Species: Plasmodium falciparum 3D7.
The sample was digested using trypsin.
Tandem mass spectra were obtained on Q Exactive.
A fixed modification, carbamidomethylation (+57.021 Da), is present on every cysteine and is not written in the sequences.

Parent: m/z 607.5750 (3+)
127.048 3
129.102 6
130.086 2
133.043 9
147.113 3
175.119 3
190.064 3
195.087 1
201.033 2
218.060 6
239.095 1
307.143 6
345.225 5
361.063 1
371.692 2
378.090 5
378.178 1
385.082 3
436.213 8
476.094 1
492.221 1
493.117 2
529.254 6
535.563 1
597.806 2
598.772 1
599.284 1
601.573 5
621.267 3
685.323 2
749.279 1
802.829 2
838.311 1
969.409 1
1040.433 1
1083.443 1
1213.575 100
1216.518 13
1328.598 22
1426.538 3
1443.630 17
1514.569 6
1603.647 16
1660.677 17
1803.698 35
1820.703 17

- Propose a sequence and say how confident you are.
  {"CGCDLGERHDENACK": 0.99}

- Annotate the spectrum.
  129.102 -> y1-18; 130.086 -> y1-17; 133.043 -> a1; 147.113 -> y1; 190.064 -> a2; 218.060 -> b2; 307.143 -> y2; 378.090 -> b3; 378.178 -> y3; 492.221 -> y4; 493.117 -> b4; 601.573 -> p-18^3; 621.267 -> y5; 749.279 -> b13-17^2; 1328.598 -> y11; 1443.630 -> y12; 1514.569 -> b13; 1603.647 -> y13; 1660.677 -> y14; 1820.703 -> p